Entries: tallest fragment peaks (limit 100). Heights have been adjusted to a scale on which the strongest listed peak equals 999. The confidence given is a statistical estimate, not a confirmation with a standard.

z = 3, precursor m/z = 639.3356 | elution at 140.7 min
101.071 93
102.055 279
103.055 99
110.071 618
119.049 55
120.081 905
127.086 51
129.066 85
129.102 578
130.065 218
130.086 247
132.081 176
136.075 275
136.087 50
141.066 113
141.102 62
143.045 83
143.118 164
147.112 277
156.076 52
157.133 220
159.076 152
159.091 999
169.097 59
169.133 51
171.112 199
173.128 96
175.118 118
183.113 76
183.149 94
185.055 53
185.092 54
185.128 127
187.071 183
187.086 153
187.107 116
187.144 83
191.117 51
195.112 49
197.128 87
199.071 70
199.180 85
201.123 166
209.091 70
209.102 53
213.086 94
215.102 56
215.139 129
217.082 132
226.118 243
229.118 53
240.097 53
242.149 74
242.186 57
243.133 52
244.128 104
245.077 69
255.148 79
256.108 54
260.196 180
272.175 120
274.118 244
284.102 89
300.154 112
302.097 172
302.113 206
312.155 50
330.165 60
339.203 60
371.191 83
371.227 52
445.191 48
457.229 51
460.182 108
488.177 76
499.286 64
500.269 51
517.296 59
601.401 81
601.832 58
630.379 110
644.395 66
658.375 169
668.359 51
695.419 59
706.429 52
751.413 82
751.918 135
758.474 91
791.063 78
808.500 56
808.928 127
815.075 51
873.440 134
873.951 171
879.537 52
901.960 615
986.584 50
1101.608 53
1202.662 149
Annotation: y1 = 147.112, y2 = 260.196, y4 = 517.296, y5 = 630.379, y6 = 758.474, y8 = 986.584, y9 = 1101.608, y10 = 1202.662, y10^2 = 601.832, y11^2 = 658.375, y12^2 = 751.413, y13^2 = 808.928, y14^2 = 873.440, y15^2 = 901.960, b2 = 171.112, b3 = 300.154, y1-H2O = 129.102, y1-NH3 = 130.086, y2-H2O = 242.186, y3-H2O = 371.227, y4-H2O = 499.286, y4-NH3 = 500.269, a2 = 143.118, int GED = 302.097, int ITD-H2O = 312.155, int ITD = 330.165, int LQE = 371.191, int TDLD = 445.191, int GEDW = 488.177, Q immonium = 101.071, E immonium = 102.055, W immonium = 159.091, y12^2 isotope = 751.918
Assignment: IGEDWITDLDKLQELK - confident, 99%
Formula: C86H138N20O29
Share of listed intensity explained: 42%
Backbone bonds with an ion: 13 of 15
Taxon: Brugia malayi
Order not shown by the fragments: L9-D10, Q13-E14

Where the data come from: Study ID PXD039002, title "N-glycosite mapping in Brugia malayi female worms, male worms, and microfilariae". Biological source: Brugia malayi. Sample conditions: material: microfilariae; time: microfilariae; treatment: PNGase F deglycosylation in 18O water; extract: total tryptic peptides (no enrichment). The enzyme used for digestion was trypsin. Run on Q Exactive, fragmented with HCD.